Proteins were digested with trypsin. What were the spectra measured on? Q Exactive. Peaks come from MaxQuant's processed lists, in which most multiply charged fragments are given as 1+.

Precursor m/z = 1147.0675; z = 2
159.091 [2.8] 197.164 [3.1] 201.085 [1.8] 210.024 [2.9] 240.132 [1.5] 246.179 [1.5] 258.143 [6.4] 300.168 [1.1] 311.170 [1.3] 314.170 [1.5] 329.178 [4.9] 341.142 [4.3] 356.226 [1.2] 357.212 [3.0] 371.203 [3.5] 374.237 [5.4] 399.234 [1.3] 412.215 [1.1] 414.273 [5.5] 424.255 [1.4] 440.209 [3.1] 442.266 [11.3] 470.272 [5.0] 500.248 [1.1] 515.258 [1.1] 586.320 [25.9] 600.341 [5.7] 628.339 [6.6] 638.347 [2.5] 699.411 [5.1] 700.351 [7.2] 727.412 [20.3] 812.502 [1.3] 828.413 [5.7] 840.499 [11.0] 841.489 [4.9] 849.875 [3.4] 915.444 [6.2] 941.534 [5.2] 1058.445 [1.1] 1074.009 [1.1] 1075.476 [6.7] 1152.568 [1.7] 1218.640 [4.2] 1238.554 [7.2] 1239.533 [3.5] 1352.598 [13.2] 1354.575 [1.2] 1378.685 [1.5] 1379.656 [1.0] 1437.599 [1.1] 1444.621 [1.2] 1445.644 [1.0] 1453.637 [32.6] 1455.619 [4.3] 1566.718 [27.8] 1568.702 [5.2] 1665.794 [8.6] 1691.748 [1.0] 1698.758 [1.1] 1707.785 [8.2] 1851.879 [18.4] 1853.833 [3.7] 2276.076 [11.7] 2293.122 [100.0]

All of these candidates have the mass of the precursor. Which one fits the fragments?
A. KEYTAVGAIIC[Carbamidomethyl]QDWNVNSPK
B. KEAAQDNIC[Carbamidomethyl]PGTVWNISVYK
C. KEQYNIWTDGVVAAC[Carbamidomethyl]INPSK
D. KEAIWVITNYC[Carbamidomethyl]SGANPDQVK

Answer: D

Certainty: 0.99
Marked peaks:
246.18,y2+
374.24,y3+
586.32,y5+
700.35,y6+
828.41,y8+
915.44,y9+
1075.48,y10+
1238.55,y11+
1352.60,y12+
1453.64,y13+
1566.72,y14+
1665.79,y15+
1851.88,y16+
258.14,b2+
329.18,b3+
442.27,b4+
628.34,b5+
727.41,b6+
840.50,b7+
941.53,b8+
1218.64,b10+
1378.69,b11+
1707.79,b15+
1074.01,b19++
356.23,y3-H2O+
357.21,y3-NH3+
1058.45,y10-NH3+
240.13,b2-H2O+
311.17,b3-H2O+
424.26,b4-H2O+
699.41,a6+
812.50,a7+
2293.12,precursor+
201.09,int EA
300.17,int IW
314.17,int EAI
341.14,int PDQ
371.20,int AIW
399.23,int IWV
440.21,int PDQV
470.27,int AIWV
500.25,int EAIW
159.09,immonium W